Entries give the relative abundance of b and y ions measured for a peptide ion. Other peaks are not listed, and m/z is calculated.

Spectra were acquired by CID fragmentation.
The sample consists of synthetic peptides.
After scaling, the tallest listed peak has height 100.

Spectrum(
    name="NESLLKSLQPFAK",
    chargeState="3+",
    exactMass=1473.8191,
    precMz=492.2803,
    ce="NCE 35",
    peaks=[
    (147.113,1,"y_1"),
    (183.113,1,"y_3^2"),
    (218.150,1,"y_2"),
    (231.639,1,"y_4^2"),
    (244.093,14,"b_2"),
    (331.125,2,"b_3"),
    (343.198,2,"b_6^2"),
    (352.211,1,"y_6^2"),
    (365.218,1,"y_3"),
    (386.714,1,"b_7^2"),
    (443.256,2,"b_8^2"),
    (444.209,3,"b_4"),
    (459.774,11,"y_8^2"),
    (462.271,13,"y_4"),
    (507.285,2,"b_9^2"),
    (516.316,7,"y_9^2"),
    (557.293,2,"b_5"),
    (572.858,11,"y_10^2"),
    (590.330,5,"y_5"),
    (616.374,100,"y_11^2"),
    (629.346,1,"b_11^2"),
    (664.864,4,"b_12^2"),
    (680.895,7,"y_12^2"),
    (703.414,1,"y_6"),
    (772.420,1,"b_7"),
    (790.446,2,"y_7"),
    (885.504,1,"b_8"),
    (918.541,1,"y_8"),
    (1013.563,1,"b_9")
]
)

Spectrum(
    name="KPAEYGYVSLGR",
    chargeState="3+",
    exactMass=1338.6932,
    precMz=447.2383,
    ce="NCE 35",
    peaks=[
    (173.116,3,"y_3^2"),
    (175.119,1,"y_1"),
    (216.632,12,"y_4^2"),
    (226.155,1,"b_2"),
    (232.140,24,"y_2"),
    (266.166,20,"y_5^2"),
    (295.153,1,"b_5^2"),
    (297.192,1,"b_3"),
    (323.663,2,"b_6^2"),
    (345.224,18,"y_3"),
    (347.698,4,"y_6^2"),
    (376.208,1,"y_7^2"),
    (405.195,28,"b_7^2"),
    (426.235,6,"b_4"),
    (432.257,100,"y_4"),
    (454.729,15,"b_8^2"),
    (457.740,1,"y_8^2"),
    (498.245,18,"b_9^2"),
    (531.325,25,"y_5"),
    (554.787,18,"b_10^2"),
    (557.780,1,"y_10^2"),
    (583.298,1,"b_11^2"),
    (589.298,1,"b_5"),
    (606.306,1,"y_11^2"),
    (646.320,7,"b_6"),
    (694.388,1,"y_6"),
    (751.410,1,"y_7"),
    (809.383,25,"b_7"),
    (908.451,6,"b_8"),
    (995.483,1,"b_9")
]
)

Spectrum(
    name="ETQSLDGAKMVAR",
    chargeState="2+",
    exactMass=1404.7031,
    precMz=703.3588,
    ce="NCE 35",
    peaks=[
    (231.098,1,"b_2"),
    (246.156,7,"y_2"),
    (338.202,2,"y_6^2"),
    (345.224,8,"y_3"),
    (359.156,5,"b_3"),
    (366.713,7,"y_7^2"),
    (424.226,4,"y_8^2"),
    (446.188,3,"b_4"),
    (465.730,1,"b_9^2"),
    (476.265,29,"y_4"),
    (480.768,3,"y_9^2"),
    (524.284,24,"y_10^2"),
    (531.250,3,"b_10^2"),
    (559.272,3,"b_5"),
    (588.314,26,"y_11^2"),
    (604.360,24,"y_5"),
    (616.303,2,"b_12^2"),
    (638.838,25,"y_12^2"),
    (674.299,12,"b_6"),
    (675.397,19,"y_6"),
    (731.321,1,"b_7"),
    (732.419,100,"y_7"),
    (802.358,4,"b_8"),
    (847.445,92,"y_8"),
    (930.453,2,"b_9"),
    (960.530,26,"y_9"),
    (1047.562,41,"y_10"),
    (1061.493,4,"b_10"),
    (1160.562,5,"b_11"),
    (1175.620,5,"y_11"),
    (1231.599,6,"b_12"),
    (1276.668,1,"y_12")
]
)

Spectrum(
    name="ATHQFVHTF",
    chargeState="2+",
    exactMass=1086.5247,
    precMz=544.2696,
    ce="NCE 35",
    peaks=[
    (166.086,3,"y_1"),
    (173.092,1,"b_2"),
    (252.134,1,"y_4^2"),
    (267.134,17,"y_2"),
    (293.143,1,"b_5^2"),
    (310.151,11,"b_3"),
    (325.668,1,"y_5^2"),
    (389.698,1,"y_6^2"),
    (404.193,20,"y_3"),
    (411.206,21,"b_7^2"),
    (438.210,15,"b_4"),
    (458.227,100,"y_7^2"),
    (461.730,63,"b_8^2"),
    (503.261,8,"y_4"),
    (508.751,15,"y_8^2"),
    (585.278,9,"b_5"),
    (650.330,17,"y_5"),
    (684.346,22,"b_6"),
    (778.388,16,"y_6"),
    (821.405,19,"b_7"),
    (915.447,4,"y_7"),
    (922.453,2,"b_8"),
    (1016.495,1,"y_8")
]
)

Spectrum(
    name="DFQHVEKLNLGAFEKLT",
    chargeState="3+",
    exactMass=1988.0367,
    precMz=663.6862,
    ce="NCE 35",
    peaks=[
    (233.150,6,"y_2"),
    (263.103,4,"b_2"),
    (314.148,2,"b_5^2"),
    (319.181,1,"y_5^2"),
    (361.245,6,"y_3"),
    (383.211,1,"y_7^2"),
    (391.161,6,"b_3"),
    (439.753,2,"y_8^2"),
    (490.287,17,"y_4"),
    (496.774,2,"y_9^2"),
    (499.259,13,"b_8^2"),
    (528.220,18,"b_4"),
    (553.316,5,"y_10^2"),
    (556.280,16,"b_9^2"),
    (612.822,50,"b_10^2"),
    (617.364,8,"y_11^2"),
    (627.289,30,"b_5"),
    (637.356,28,"y_5"),
    (641.333,20,"b_11^2"),
    (676.852,15,"b_12^2"),
    (681.885,16,"y_12^2"),
    (708.393,13,"y_6"),
    (731.419,19,"y_13^2"),
    (750.386,15,"b_13^2"),
    (756.331,37,"b_6"),
    (765.414,56,"y_7"),
    (799.949,51,"y_14^2"),
    (814.907,52,"b_14^2"),
    (863.978,3,"y_15^2"),
    (878.498,13,"y_8"),
    (878.954,100,"b_15^2"),
    (884.426,36,"b_7"),
    (935.497,65,"b_16^2"),
    (992.541,7,"y_9"),
    (997.510,7,"b_8"),
    (1105.625,2,"y_10"),
    (1111.553,4,"b_9"),
    (1224.637,4,"b_10"),
    (1233.720,1,"y_11"),
    (1281.659,2,"b_11"),
    (1352.696,2,"b_12"),
    (1362.763,1,"y_12"),
    (1461.831,1,"y_13"),
    (1499.764,2,"b_13")
]
)

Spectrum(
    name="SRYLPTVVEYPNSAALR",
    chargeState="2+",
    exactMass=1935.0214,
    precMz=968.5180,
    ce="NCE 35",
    peaks=[
    (288.203,1,"y_2"),
    (359.240,2,"y_3"),
    (407.204,5,"b_3"),
    (430.277,2,"y_4"),
    (446.238,1,"y_8^2"),
    (458.766,1,"b_8^2"),
    (517.309,4,"y_5"),
    (520.288,13,"b_4"),
    (523.287,1,"b_9^2"),
    (560.293,1,"y_10^2"),
    (617.341,1,"b_5"),
    (631.352,2,"y_6"),
    (653.346,1,"b_11^2"),
    (660.351,1,"y_12^2"),
    (708.878,3,"y_13^2"),
    (710.367,1,"b_12^2"),
    (718.388,5,"b_6"),
    (728.405,31,"y_7"),
    (753.883,2,"b_13^2"),
    (765.420,5,"y_14^2"),
    (789.402,11,"b_14^2"),
    (817.457,16,"b_7"),
    (824.920,3,"b_15^2"),
    (846.951,2,"y_15^2"),
    (881.462,3,"b_16^2"),
    (891.468,100,"y_8"),
    (916.525,22,"b_8"),
    (925.002,5,"y_16^2"),
    (1020.511,27,"y_9"),
    (1045.568,87,"b_9"),
    (1119.579,45,"y_10"),
    (1208.631,41,"b_10"),
    (1218.648,15,"y_11"),
    (1305.684,2,"b_11"),
    (1319.695,8,"y_12"),
    (1416.748,93,"y_13"),
    (1419.727,9,"b_12"),
    (1506.759,4,"b_13"),
    (1529.832,13,"y_14"),
    (1577.796,6,"b_14"),
    (1648.833,9,"b_15"),
    (1692.896,25,"y_15"),
    (1761.917,26,"b_16")
]
)

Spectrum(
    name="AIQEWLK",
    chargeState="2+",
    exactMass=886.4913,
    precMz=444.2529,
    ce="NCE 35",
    peaks=[
    (147.113,3,"y_1"),
    (185.128,22,"b_2"),
    (260.197,2,"y_2"),
    (288.163,1,"y_4^2"),
    (313.187,8,"b_3"),
    (352.192,25,"y_5^2"),
    (408.734,4,"y_6^2"),
    (575.319,21,"y_4"),
    (628.309,2,"b_5"),
    (703.377,100,"y_5"),
    (741.393,10,"b_6"),
    (816.461,1,"y_6")
]
)

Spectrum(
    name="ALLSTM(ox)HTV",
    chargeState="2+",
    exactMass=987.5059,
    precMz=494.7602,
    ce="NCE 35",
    peaks=[
    (185.128,35,"b_2"),
    (219.134,1,"y_2"),
    (298.213,28,"b_3"),
    (302.642,1,"y_5^2"),
    (346.158,1,"y_6^2"),
    (356.193,4,"y_3"),
    (385.245,27,"b_4"),
    (402.700,100,"y_7^2"),
    (436.221,20,"b_8^2"),
    (459.242,8,"y_8^2"),
    (486.292,19,"b_5"),
    (503.228,7,"y_4"),
    (604.276,23,"y_5"),
    (633.328,2,"b_6"),
    (691.308,83,"y_6"),
    (770.387,2,"b_7"),
    (804.392,66,"y_7"),
    (871.434,2,"b_8"),
    (917.476,1,"y_8")
]
)

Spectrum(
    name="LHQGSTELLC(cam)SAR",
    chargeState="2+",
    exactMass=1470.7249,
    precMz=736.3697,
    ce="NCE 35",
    peaks=[
    (246.156,1,"y_2"),
    (251.150,33,"b_2"),
    (333.188,4,"y_3"),
    (360.197,1,"y_6^2"),
    (377.180,1,"b_7^2"),
    (379.209,16,"b_3"),
    (424.718,1,"y_7^2"),
    (436.230,2,"b_4"),
    (475.242,1,"y_8^2"),
    (490.264,1,"b_9^2"),
    (493.219,15,"y_4"),
    (518.758,2,"y_9^2"),
    (523.262,2,"b_5"),
    (547.269,2,"y_10^2"),
    (570.279,1,"b_10^2"),
    (606.303,14,"y_5"),
    (611.298,9,"y_11^2"),
    (624.310,2,"b_6"),
    (679.828,48,"y_12^2"),
    (719.387,22,"y_6"),
    (753.353,5,"b_7"),
    (848.429,10,"y_7"),
    (866.437,8,"b_8"),
    (949.477,13,"y_8"),
    (979.521,11,"b_9"),
    (1036.509,14,"y_9"),
    (1093.531,71,"y_10"),
    (1139.551,4,"b_10"),
    (1221.589,100,"y_11"),
    (1226.583,1,"b_11"),
    (1297.620,2,"b_12"),
    (1358.648,1,"y_12")
]
)

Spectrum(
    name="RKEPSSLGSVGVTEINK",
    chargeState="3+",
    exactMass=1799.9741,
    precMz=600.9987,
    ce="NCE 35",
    peaks=[
    (252.145,1,"y_4^2"),
    (256.153,1,"b_4^2"),
    (261.156,5,"y_2"),
    (285.203,1,"b_2"),
    (299.669,1,"b_5^2"),
    (343.185,1,"b_6^2"),
    (352.203,1,"y_6^2"),
    (374.240,6,"y_3"),
    (380.714,1,"y_7^2"),
    (399.727,14,"b_7^2"),
    (414.246,6,"b_3"),
    (428.238,7,"b_8^2"),
    (430.248,4,"y_8^2"),
    (471.754,7,"b_9^2"),
    (473.764,2,"y_9^2"),
    (502.275,1,"y_10^2"),
    (503.282,24,"y_4"),
    (511.299,4,"b_4"),
    (521.288,40,"b_10^2"),
    (549.799,20,"b_11^2"),
    (599.333,1,"b_12^2"),
    (604.330,1,"y_5"),
    (649.857,11,"b_13^2"),
    (685.363,3,"b_6"),
    (694.375,2,"y_14^2"),
    (703.398,18,"y_6"),
    (714.378,14,"b_14^2"),
    (760.420,100,"y_7"),
    (770.920,17,"b_15^2"),
    (798.447,5,"b_7"),
    (822.944,1,"y_16^2"),
    (827.942,16,"b_16^2"),
    (855.468,4,"b_8"),
    (859.488,12,"y_8"),
    (942.500,2,"b_9"),
    (946.520,8,"y_9"),
    (1003.542,13,"y_10"),
    (1041.569,1,"b_10"),
    (1098.590,1,"b_11"),
    (1116.626,1,"y_11"),
    (1203.658,1,"y_12"),
    (1516.785,1,"y_15")
]
)

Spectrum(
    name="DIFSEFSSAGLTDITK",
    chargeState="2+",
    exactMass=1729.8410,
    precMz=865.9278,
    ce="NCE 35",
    peaks=[
    (248.160,1,"y_2"),
    (361.245,5,"y_3"),
    (376.187,8,"b_3"),
    (453.251,1,"y_9^2"),
    (463.219,6,"b_4"),
    (476.271,15,"y_4"),
    (496.767,1,"y_10^2"),
    (570.301,1,"y_11^2"),
    (577.319,30,"y_5"),
    (592.261,21,"b_5"),
    (678.338,6,"y_13^2"),
    (690.403,10,"y_6"),
    (739.330,26,"b_6"),
    (747.425,55,"y_7"),
    (808.414,12,"y_15^2"),
    (818.462,27,"y_8"),
    (826.362,20,"b_7"),
    (905.494,42,"y_9"),
    (913.394,6,"b_8"),
    (984.431,21,"b_9"),
    (992.526,76,"y_10"),
    (1041.452,6,"b_10"),
    (1139.594,100,"y_11"),
    (1154.536,15,"b_11"),
    (1255.584,11,"b_12"),
    (1268.637,25,"y_12"),
    (1355.669,25,"y_13"),
    (1370.611,6,"b_13"),
    (1483.695,12,"b_14"),
    (1502.737,5,"y_14"),
    (1584.743,7,"b_15")
]
)

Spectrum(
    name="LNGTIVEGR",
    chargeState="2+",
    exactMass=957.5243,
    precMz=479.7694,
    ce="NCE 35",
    peaks=[
    (175.119,5,"y_1"),
    (228.134,32,"b_2"),
    (230.629,1,"y_4^2"),
    (232.140,20,"y_2"),
    (285.156,8,"b_3"),
    (287.171,2,"y_5^2"),
    (361.183,34,"y_3"),
    (366.206,1,"y_7^2"),
    (386.203,25,"b_4"),
    (423.227,20,"y_8^2"),
    (460.251,100,"y_4"),
    (499.287,17,"b_5"),
    (573.336,69,"y_5"),
    (598.356,10,"b_6"),
    (674.383,16,"y_6"),
    (727.398,10,"b_7"),
    (731.405,100,"y_7"),
    (784.420,3,"b_8"),
    (845.448,22,"y_8")
]
)

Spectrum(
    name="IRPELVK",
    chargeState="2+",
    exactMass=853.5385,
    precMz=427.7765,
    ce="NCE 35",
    peaks=[
    (147.113,20,"y_1"),
    (246.181,9,"y_2"),
    (248.648,1,"b_4^2"),
    (270.192,11,"b_2"),
    (305.190,5,"b_5^2"),
    (354.724,9,"b_6^2"),
    (359.265,13,"y_3"),
    (367.245,1,"b_3"),
    (371.235,2,"y_6^2"),
    (488.308,1,"y_4"),
    (496.288,27,"b_4"),
    (585.361,21,"y_5"),
    (609.372,56,"b_5"),
    (708.440,100,"b_6"),
    (741.462,1,"y_6")
]
)